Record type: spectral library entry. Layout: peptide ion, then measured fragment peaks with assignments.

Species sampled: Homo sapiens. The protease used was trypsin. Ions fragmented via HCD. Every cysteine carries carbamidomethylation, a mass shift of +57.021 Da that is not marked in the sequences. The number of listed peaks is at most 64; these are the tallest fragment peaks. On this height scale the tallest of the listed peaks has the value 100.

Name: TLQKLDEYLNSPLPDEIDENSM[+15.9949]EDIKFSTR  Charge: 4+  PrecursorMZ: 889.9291
101.071; 10 <imm(Q)>
120.080; 7 <imm(F)>
129.102; 7
136.075; 32 <imm(Y)>
175.119; 6 <y1>
183.149; 23 <internal PL-28>
185.092; 6 <internal SP>
187.143; 31 <a2>
202.082; 9 <internal NS>
211.143; 14 <internal PL>
213.086; 13 <internal PD>
215.138; 15 <b2>
249.159; 7
342.129; 19 <internal PDE>
343.197; 6 <b3>
363.197; 13 <y3>
455.212; 8 <internal LPDE>
510.264; 14 <y4>
570.236; 8 <internal PDEID>
638.359; 15 <y5>
643.316; 9
644.329; 9 <b11-18^2>
649.331; 9
653.338; 17 <b11^2>
681.303; 37 <y17^3>
751.342; 7 <y19^3>
751.441; 9 <y6>
780.692; 6
794.348; 13 <y13^2>
794.849; 15 <y13^2+i>
828.441; 13 <b7>
850.894; 9 <y14^2>
878.466; 11
885.662; 9 <prec-17^4>
885.921; 7
886.182; 7
915.415; 7 <y15^2>
915.915; 10 <y15^2+i>
972.924; 12 <y16^2>
989.456; 23 <y17-64^2>
991.505; 30 <b8>
993.495; 13
995.507; 6 <y8>
1004.508; 6
1012.941; 8 <y17-17^2>
1013.447; 12 <y17-17^2+i>
1020.436; 7
1021.453; 100 <y17^2>
1026.453; 6
1077.993; 8 <y18^2>
1090.395; 8
1094.518; 7 <b28^3>
1104.594; 20 <b9>
1126.519; 41 <y19^2>
1170.036; 9 <y20^2>
1196.600; 7
1218.624; 10 <b10>
1219.647; 11
1227.058; 6 <y21^2>
1227.557; 10 <y21^2+i>
1287.653; 6 <b11-18>
1288.632; 6 <b11-17>
1305.676; 13 <b11>
1515.792; 7 <b13>
How sure: very high, 99%

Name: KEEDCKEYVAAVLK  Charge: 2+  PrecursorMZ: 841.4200
129.102; 89 <y1-18>
130.086; 22 <y1-17>
136.076; 84 <imm(Y)>
137.116; 26
147.113; 61 <y1>
155.127; 16
169.134; 20
171.113; 14
173.129; 21
175.119; 17
185.127; 100
197.128; 35
201.124; 15
235.108; 9
240.134; 24 <b2-18>
242.149; 24 <internal VAA>
242.186; 14 <y2-18>
258.144; 13 <b2>
260.197; 87 <y2>
263.138; 8
280.188; 14
299.171; 8
300.120; 16
310.213; 18
318.131; 26
359.266; 24 <y3>
364.189; 14
369.258; 30
387.188; 15 <b3>
393.272; 15
413.206; 14
430.304; 23 <y4>
431.214; 42
501.342; 18 <y5>
502.213; 37 <b4>
524.380; 58
526.288; 13
544.296; 27
547.371; 8
565.378; 77
577.253; 8
600.412; 8 <y6>
648.303; 20
662.301; 31 <b11^2>
763.476; 15 <y7>
790.348; 15 <b6>
797.483; 19
820.434; 18
823.505; 26
830.437; 34
832.435; 21 <prec-18^2>
892.521; 17 <y8>
917.465; 15
1004.509; 16
1082.452; 15 <b8>
1083.504; 19
1180.655; 8 <y10>
1181.509; 13 <b9>
1253.567; 12
1323.597; 22 <b11>
1422.661; 19 <b12>
1423.674; 21 <b12+i>
1424.703; 17 <y12>
1438.716; 18
How sure: very high, 99%

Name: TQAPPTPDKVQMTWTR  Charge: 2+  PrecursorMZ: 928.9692
110.071; 3
119.082; 6
120.081; 2
129.102; 2
133.127; 2
136.075; 2
137.116; 2
141.102; 3
169.096; 2
175.119; 4 <y1>
185.128; 4
201.122; 2
213.086; 2 <b2-17>
215.139; 2
230.113; 21 <b2>
278.148; 2 <internal PPT-18>
296.159; 7 <internal PPT>
301.150; 12 <b3>
325.150; 3
367.198; 2 <internal APPT>
376.152; 2
398.127; 2
462.245; 2 <y3>
478.301; 7
508.239; 2 <internal PPTPD>
527.172; 7
596.305; 2 <b6>
640.257; 2
730.872; 2
743.439; 15
756.883; 2
768.908; 5
769.296; 3
770.388; 2 <y13-17^2>
770.892; 3
778.896; 87 <y13^2>
779.396; 100 <y13^2+i>
814.412; 16 <y14^2>
814.916; 18 <y14^2+i>
822.393; 5 <y6>
872.933; 3
877.949; 4
878.442; 5 <y15^2>
878.949; 9 <y15^2+i>
881.438; 11
881.937; 58
897.929; 2
906.954; 3
907.453; 5
911.445; 1
919.973; 3 <prec-18^2>
921.462; 5 <y7>
1049.557; 6 <y8>
1118.506; 2
1123.606; 2
1236.701; 2
1261.632; 13 <y10>
1362.671; 2 <y11>
1459.725; 10 <y12>
1460.731; 12 <y12+i>
1556.777; 11 <y13>
1557.786; 12 <y13+i>
1627.825; 2 <y14>
1628.818; 4
How sure: very high, 99%